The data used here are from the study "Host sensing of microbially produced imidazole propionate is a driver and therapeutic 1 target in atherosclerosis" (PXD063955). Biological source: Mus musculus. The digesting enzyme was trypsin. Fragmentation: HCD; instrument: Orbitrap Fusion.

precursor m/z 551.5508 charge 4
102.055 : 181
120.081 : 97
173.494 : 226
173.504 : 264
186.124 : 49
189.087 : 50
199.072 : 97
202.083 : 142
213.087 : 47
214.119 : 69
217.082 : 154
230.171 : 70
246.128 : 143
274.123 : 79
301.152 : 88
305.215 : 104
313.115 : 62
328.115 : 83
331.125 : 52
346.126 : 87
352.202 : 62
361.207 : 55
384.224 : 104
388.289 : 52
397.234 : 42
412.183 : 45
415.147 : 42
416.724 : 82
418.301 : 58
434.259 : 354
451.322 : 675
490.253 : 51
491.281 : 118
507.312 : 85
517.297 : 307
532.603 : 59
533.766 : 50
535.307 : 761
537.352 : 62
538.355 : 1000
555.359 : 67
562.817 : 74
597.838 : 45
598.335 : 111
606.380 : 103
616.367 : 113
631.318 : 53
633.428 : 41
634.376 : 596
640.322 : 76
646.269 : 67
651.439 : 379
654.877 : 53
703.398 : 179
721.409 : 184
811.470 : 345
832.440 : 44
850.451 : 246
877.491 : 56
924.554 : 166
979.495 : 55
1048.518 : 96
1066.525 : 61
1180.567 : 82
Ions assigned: 451.32 = y1 +K(+304.21); 538.36 = y2 +S; 651.44 = y3 +L; 811.47 = y4 +C(+57.02); 924.55 = y5 +L; 434.26 = b1 +(+304.21)-E; 535.31 = b2 +T; 634.38 = b3 +V; 721.41 = b4 +S; 850.45 = b5 +E; 979.50 = b6 +E; 1066.53 = b7 +S; 1180.57 = b8 +N; 633.43 = y3-18; 397.23 = y4-18^2; 517.30 = b2-18; 616.37 = b3-18; 703.40 = b4-18; 832.44 = b5-18; 1048.52 = b7-18; 507.31 = a2; 606.38 = a3; 186.12 = NV-28 internal; 189.09 = SE-28 internal; 199.07 = SE-18 internal; 202.08 = SN internal; 214.12 = NV internal; 217.08 = SE internal; 246.13 = LC(+57.02)-28 internal; 274.12 = LC(+57.02) internal; 301.15 = SNV internal; 313.12 = ESN-18 internal; 328.12 = SEE-18 internal; 331.13 = ESN internal; 346.13 = SEE internal; 102.06 = immonium E; 305.22 = whole tag
Assignment: (+304.21)-ETVSEESNVLC(+57.02)LSK(+304.21) (0.99)
PTMs: a TMTpro tag on the N-terminus, carbamidomethylation on C11 and a TMTpro tag on K14; Formula: C81[13C]14H161N19[15N]4O33S; Calculated monoisotopic mass: 2202.1699 Da; Precursor error: +1.9 ppm; Share of listed intensity explained: 77%; Backbone bonds with an ion: 13 of 13; Protein match: Elongation factor 2 (Eef2, P58252); Position in protein: 581-594; Organism: Mus musculus; Measured neutral mass: 2202.174 Da; Residues the ladder does not order: none